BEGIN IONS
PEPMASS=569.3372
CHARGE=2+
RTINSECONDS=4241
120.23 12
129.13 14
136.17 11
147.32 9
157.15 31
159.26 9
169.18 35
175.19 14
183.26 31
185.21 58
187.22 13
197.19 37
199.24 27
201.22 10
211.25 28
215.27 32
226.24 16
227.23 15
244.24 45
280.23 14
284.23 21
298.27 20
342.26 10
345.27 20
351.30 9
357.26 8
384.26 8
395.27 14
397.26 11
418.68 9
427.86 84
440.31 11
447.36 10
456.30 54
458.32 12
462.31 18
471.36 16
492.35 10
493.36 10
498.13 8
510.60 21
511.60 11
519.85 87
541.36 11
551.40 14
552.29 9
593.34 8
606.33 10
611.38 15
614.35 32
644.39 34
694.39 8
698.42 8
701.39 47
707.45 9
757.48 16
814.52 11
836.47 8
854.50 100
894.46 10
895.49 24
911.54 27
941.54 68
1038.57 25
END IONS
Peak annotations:
- y2 +PK, 244.24
- y3 +T, 345.27
- y4 +L, 458.32
- y5 +W, 644.39
- y6 +L, 757.48
- y7 +P, 854.50
- y7++, 427.86
- y8 +S, 941.54
- y8++, 471.36
- y9 +P, 1038.57
- y9++, 519.85
- b2 +VP, 197.19
- b3 +S, 284.23
- b8, 894.46
- y1-H2O, 129.13
- y2-H2O, 226.24
- y4-H2O, 440.31
- y7-H2O, 836.47
- a2, 169.18
- imm(W), 159.26
Rank 1: VPSPLWLTPK
Confidence: 99%
Calculated monoisotopic mass: 1136.6594 Da
Precursor mass error: +0.4 ppm
Backbone bonds with an ion: 8 of 9
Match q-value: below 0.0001
Protein: Putative virion structural protein 1 (SPN3US_0045, G5DED8)
Position in protein: 142-151
Order taken from the database: P9-K10

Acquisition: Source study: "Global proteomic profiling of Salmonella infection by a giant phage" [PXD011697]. The sample material stems from Salmonella phage SPN3US. The protease here was trypsin. The mass spectrometer used for acquisition was Orbitrap Fusion Lumos. The fragment scans are low resolution (about ±0.5 m/z).